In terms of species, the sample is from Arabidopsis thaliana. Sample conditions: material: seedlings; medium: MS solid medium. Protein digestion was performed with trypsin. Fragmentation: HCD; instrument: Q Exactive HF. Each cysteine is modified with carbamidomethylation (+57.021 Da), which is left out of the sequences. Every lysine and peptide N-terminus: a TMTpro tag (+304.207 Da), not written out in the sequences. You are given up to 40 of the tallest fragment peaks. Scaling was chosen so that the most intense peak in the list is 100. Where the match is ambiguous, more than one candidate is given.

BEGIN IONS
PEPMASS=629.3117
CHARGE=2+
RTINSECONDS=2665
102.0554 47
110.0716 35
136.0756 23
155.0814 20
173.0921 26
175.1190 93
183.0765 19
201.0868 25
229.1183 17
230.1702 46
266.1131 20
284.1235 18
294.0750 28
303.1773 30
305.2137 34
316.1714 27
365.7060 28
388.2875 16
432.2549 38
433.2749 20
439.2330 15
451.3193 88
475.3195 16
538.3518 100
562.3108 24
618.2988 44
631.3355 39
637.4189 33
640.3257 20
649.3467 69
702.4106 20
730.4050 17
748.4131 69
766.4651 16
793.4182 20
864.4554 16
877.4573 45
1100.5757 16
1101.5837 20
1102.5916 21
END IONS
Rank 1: YGDWEQR 90%
Chemical formula: C50[13C]7H81N13[15N]2O17 | Mass error: -1.7 ppm | Explained intensity: 22% | Neutral mass: 1256.609 Da
Fragment ions: imm. E (102.0554), imm. Y (136.0756), y1 (175.1190), y2 (303.1773), cleaved tag (305.2137), y4 (618.2988), b3 (640.3257)
Further peaks fit a co-eluting peptide: QESVEATAEVSK/3 at m/z 629.35, with y1 (451.3193), y2 (538.3518), y3 (637.4189), b3 (649.3467), b4 (748.4131), y4 (766.4651), b5 (877.4573)